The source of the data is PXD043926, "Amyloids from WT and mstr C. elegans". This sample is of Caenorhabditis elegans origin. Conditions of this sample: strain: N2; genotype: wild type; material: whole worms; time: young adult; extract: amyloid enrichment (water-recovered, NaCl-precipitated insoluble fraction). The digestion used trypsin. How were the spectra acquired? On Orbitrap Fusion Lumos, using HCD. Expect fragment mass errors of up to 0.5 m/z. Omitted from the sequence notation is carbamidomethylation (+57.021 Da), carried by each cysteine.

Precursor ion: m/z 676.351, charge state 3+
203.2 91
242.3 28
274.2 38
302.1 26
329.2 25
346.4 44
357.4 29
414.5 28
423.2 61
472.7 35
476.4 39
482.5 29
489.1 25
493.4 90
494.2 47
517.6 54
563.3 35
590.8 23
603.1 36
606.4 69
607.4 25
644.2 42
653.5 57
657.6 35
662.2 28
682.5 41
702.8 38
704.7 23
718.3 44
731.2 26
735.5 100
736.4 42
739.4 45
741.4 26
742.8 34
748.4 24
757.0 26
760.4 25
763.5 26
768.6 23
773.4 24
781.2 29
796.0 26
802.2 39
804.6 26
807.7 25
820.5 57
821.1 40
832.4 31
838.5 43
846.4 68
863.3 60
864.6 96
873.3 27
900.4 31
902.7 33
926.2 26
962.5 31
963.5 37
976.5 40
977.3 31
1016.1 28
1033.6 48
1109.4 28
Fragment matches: 346.4: y2 +K[+43.0058]R; 493.4: y3 +F; 606.4: y4 +L; 735.5: y5 +E; 863.3: y6 +Q; 976.5: y7 +I; 489.1: y7++; 203.2: b2 +MA; 274.2: b3 +A; 329.2: y2-NH3; 607.4: y4 M+1; 736.4: y5 M+1
Matches:
* MAATFVGNSTAIQELFK[+43.0058]R: toss-up
Precursor neutral mass: 2026.031 Da